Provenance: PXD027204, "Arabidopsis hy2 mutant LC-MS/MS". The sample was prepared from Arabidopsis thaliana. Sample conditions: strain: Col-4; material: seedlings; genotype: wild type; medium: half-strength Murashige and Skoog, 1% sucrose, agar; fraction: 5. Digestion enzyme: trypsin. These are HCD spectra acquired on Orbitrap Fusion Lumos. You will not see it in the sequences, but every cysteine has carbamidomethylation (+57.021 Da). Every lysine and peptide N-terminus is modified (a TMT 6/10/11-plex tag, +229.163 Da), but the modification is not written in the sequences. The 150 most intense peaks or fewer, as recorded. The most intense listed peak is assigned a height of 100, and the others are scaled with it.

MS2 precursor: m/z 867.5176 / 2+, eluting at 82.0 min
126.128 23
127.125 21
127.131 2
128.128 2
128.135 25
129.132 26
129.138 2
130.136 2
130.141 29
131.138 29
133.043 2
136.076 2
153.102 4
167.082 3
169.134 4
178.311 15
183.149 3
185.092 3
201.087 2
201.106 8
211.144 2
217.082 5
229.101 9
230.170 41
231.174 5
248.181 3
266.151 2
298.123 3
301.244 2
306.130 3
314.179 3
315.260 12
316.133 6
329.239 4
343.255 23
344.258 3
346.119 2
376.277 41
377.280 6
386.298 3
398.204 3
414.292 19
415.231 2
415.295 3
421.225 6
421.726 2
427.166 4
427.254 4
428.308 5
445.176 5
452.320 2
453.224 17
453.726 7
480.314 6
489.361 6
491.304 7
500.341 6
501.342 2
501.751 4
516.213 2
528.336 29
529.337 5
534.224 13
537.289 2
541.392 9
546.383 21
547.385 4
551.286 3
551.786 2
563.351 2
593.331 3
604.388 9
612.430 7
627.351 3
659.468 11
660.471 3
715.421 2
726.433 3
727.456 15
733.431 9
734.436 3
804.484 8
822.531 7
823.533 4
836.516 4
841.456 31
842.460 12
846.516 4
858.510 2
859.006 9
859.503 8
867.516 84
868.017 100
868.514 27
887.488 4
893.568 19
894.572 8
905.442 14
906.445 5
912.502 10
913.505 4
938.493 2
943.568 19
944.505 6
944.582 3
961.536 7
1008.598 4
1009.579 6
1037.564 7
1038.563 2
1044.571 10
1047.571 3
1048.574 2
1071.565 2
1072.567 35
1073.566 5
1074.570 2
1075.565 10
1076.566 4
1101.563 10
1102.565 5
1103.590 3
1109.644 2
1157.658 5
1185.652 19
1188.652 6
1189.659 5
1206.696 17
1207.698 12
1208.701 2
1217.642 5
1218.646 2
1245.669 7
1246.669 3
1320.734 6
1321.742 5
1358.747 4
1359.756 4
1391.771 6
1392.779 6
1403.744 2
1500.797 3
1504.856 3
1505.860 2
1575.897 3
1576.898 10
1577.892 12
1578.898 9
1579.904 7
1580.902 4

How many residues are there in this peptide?
Residue count: 12.

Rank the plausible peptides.
* LANPTDAYLGIK | 0.99

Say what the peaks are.
126.128: tag reporter | 127.125: tag reporter | 127.131: tag reporter | 128.128: tag reporter | 128.135: tag reporter | 129.132: tag reporter | 129.138: tag reporter | 130.136: tag reporter | 130.141: tag reporter | 131.138: tag reporter | 136.076: imm(Y) | 230.170: whole tag | 231.174: whole tag iso1 | 315.260: a1 | 343.255: b1 | 344.258: b1 iso1 | 376.277: y1 | 377.280: y1 iso1 | 386.298: a2 | 414.292: b2 | 415.295: b2 iso1 | 489.361: y2 | 500.341: a3 | 501.342: a3 iso1 | 528.336: b3 | 529.337: b3 iso1 | 546.383: y3 | 547.385: y3 iso1 | 659.468: y4 | 660.471: y4 iso1 | 726.433: b5 | 822.531: y5 | 823.533: y5 iso1 | 841.456: b6 | 842.460: b6 iso1 | 858.510: p-H2O²⁺ | 859.006: p-NH3²⁺ | 859.503: p-NH3²⁺ iso1 | 867.516: p²⁺ | 868.017: p²⁺ iso1 | 868.514: p²⁺ iso2 | 893.568: y6 | 894.572: y6 iso1 | 912.502: b7 | 913.505: b7 iso1 | 1008.598: y7 | 1047.571: a8 | 1048.574: a8 iso1 | 1075.565: b8 | 1076.566: b8 iso1 | 1109.644: y8 | 1188.652: b9 | 1189.659: b9 iso1 | 1206.696: y9 | 1207.698: y9 iso1 | 1208.701: y9 iso2 | 1245.669: b10 | 1246.669: b10 iso1 | 1320.734: y10 | 1321.742: y10 iso1 | 1358.747: b11 | 1359.756: b11 iso1 | 1391.771: y11 | 1392.779: y11 iso1
Probably co-isolated: LHM[+15.9949]YDPVPSVNCPLELDK (3+), giving 480.314: b2 | 491.304: y2 | 604.388: y3 | 627.351: b3 | 733.431: y4 | 846.516: y5 | 905.442: b5 | 943.568: y6 | 1101.563: b7 | 1217.642: y8 | 1403.744: y10 | 1500.797: y11